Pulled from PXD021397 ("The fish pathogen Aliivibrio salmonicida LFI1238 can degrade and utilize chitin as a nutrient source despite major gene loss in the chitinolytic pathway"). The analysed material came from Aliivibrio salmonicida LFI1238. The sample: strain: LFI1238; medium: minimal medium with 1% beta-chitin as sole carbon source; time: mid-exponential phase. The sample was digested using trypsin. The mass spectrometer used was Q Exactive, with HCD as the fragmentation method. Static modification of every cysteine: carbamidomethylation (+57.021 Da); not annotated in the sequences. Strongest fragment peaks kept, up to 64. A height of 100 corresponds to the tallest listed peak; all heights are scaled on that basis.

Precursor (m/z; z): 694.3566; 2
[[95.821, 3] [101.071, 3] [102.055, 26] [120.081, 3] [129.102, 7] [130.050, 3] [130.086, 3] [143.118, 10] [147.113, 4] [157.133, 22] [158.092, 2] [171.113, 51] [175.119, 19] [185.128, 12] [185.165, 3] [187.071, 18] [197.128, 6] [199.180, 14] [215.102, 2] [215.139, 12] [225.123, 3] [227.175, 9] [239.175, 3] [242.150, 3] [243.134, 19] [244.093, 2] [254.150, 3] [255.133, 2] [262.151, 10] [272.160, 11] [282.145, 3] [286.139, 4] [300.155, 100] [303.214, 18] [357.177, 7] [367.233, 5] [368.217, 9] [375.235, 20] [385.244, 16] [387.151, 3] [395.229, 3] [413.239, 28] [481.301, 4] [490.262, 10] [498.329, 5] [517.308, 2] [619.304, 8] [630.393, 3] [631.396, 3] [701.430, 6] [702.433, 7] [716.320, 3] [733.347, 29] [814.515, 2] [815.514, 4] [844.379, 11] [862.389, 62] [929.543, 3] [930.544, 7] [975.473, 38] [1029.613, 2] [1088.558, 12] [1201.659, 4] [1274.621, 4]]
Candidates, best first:
* LGELIENEDLSR, secure, 99%
Calculated mass: 1386.6991 Da; Error: -0.3 ppm; Protein match: ATP-dependent protease ATPase subunit HslU (hslU, B6EML9); Residues: 430-441; Neutral mass: 1386.699 Da; Order not shown by the fragments: none
Marked peaks:
m/z 175.119: y1
m/z 262.151: y2
m/z 375.235: y3
m/z 490.262: y4
m/z 619.304: y5
m/z 733.347: y6
m/z 862.389: y7
m/z 975.473: y8
m/z 1088.558: y9
m/z 1274.621: y11
m/z 171.113: b2
m/z 300.155: b3
m/z 413.239: b4
m/z 158.092: y1-NH3
m/z 716.320: y6-NH3
m/z 844.379: y7-H2O
m/z 282.145: b3-H2O
m/z 395.229: b4-H2O
m/z 143.118: a2
m/z 272.160: a3
m/z 385.244: a4
m/z 187.071: int. GE
m/z 199.180: int. LI-CO
m/z 215.139: int. EL-CO
m/z 225.123: int. EL-H2O
m/z 227.175: int. LI
m/z 243.134: int. EL
m/z 244.093: int. EN
m/z 357.177: int. IEN
m/z 102.055: immonium E